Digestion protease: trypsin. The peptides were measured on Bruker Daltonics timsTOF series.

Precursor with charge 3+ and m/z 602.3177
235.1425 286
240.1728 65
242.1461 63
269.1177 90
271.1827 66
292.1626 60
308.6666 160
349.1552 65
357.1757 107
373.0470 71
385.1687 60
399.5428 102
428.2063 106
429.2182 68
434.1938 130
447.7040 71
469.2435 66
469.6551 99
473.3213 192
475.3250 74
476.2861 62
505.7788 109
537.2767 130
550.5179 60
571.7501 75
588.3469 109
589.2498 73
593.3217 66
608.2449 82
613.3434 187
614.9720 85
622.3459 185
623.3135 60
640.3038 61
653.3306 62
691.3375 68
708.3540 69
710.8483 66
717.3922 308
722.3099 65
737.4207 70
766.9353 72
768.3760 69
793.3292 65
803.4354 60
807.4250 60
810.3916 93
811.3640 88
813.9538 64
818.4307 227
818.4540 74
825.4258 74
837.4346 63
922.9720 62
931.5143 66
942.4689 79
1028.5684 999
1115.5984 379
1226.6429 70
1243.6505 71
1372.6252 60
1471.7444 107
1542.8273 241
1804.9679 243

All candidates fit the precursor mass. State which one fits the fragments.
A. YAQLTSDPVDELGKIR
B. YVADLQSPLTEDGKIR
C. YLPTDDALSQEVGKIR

The answer is B, YVADLQSPLTEDGKIR. Ion types: b and y; matched: 1 for A, 10 for B and 1 for C.

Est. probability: 99%
Matched peaks:
235.1425: a2+
357.1757: internal DLQ
473.3213: y4+
505.7788: y9-H2O++
588.3469: y5+
622.3459: y11++
717.3922: y6+
818.4307: y7+
931.5143: y8+
1028.5684: y9+
1115.5984: y10+
1226.6429: y11-NH3+
1243.6505: y11+
1372.6252: b13-NH3+
1542.8273: y14+